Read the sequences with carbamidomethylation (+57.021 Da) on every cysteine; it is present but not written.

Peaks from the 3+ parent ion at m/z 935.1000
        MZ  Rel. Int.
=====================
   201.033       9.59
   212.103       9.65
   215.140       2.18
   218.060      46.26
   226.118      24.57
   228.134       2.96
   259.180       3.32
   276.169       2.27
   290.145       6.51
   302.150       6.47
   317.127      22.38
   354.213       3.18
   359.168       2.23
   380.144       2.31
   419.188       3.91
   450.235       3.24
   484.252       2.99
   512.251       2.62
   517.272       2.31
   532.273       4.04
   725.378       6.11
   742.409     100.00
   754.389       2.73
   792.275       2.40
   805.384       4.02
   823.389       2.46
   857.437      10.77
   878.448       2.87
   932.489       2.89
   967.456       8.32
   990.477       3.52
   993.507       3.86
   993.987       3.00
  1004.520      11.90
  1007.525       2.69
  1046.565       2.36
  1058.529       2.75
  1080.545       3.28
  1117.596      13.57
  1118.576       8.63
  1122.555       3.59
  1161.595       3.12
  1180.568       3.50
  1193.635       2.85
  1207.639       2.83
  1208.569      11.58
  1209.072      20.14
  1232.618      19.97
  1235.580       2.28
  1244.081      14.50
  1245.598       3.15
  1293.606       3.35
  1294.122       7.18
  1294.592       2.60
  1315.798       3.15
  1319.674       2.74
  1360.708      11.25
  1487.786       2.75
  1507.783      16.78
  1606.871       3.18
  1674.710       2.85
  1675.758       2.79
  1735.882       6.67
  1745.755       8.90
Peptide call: GCVAGDEESYEVFKDLFDPIIEDR, very strong, 99%
Mods: only the fixed ones
Elemental formula: C123H183N29O44S
Calculated mass: 2802.2694 Da
Precursor mass error: +3.1 ppm
Explained intensity: 67%
Bonds covered: 17 of 23
Protein: Creatine kinase B-type (CKB, P12277)
Residues: 73-96
Species: Homo sapiens
Observed mass: 2802.278 Da
Fragment annotation: 218.06 is b2+ | 228.13 is int VAG | 276.17 is int FK | 290.15 is y2+ | 317.13 is b3+ | 380.14 is int ESY | 419.19 is y3+ | 532.27 is y4+ | 725.38 is y6-NH3+ | 742.41 is y6+ | 754.39 is y12++ | 857.44 is y7+ | 993.51 is y16++ | 1004.52 is y8+ | 1117.60 is y9+ | 1122.56 is y18++ | 1208.57 is y20++ | 1209.07 is y20++ iso1 | 1232.62 is y10+ | 1235.58 is y21-NH3++ | 1244.08 is y21++ | 1293.61 is y22++ | 1360.71 is y11+ | 1507.78 is y12+ | 1606.87 is y13+ | 1735.88 is y14+

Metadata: Sampled organism(s): Homo sapiens. The sample: material: colon mucosa biopsy (sigmoid); clinical group: healthy control; method: nanoLC C18, Q Exactive Plus, positive DDA, label-free. Spectra were acquired by HCD fragmentation.